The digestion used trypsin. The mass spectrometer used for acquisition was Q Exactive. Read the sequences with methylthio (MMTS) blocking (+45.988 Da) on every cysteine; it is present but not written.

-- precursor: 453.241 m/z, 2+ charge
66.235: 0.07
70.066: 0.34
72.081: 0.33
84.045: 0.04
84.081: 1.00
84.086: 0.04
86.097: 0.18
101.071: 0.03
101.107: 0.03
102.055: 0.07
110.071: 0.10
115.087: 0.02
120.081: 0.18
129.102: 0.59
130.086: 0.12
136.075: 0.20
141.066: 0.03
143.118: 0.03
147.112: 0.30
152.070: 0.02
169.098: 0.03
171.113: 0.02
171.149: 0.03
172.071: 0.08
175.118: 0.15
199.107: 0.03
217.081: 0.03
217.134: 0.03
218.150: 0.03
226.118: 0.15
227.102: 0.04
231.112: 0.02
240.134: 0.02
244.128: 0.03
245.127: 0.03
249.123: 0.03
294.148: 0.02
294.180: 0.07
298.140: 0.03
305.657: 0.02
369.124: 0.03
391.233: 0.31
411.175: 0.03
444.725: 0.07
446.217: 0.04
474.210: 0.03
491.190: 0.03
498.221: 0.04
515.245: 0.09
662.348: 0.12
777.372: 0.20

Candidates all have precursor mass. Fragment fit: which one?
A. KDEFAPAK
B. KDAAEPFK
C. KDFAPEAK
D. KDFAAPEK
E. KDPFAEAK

The answer is B.

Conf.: very high, 99%
Interpreted peaks:
immonium P 70.07
immonium E-H2O 84.05
immonium K-NH3 84.08
a1+ 101.11
immonium E 102.06
immonium F 120.08
y1-H2O+ 129.10
y1-NH3+ 130.09
y1+ 147.11
b2-H2O+ 226.12
b2-NH3+ 227.10
b2+ 244.13
b5-H2O++ 249.12
y2+ 294.18
b3-NH3+ 298.14
y3+ 391.23
precursor-NH3++ 444.73
b5-NH3+ 498.22
b5+ 515.25
y6+ 662.35
y7+ 777.37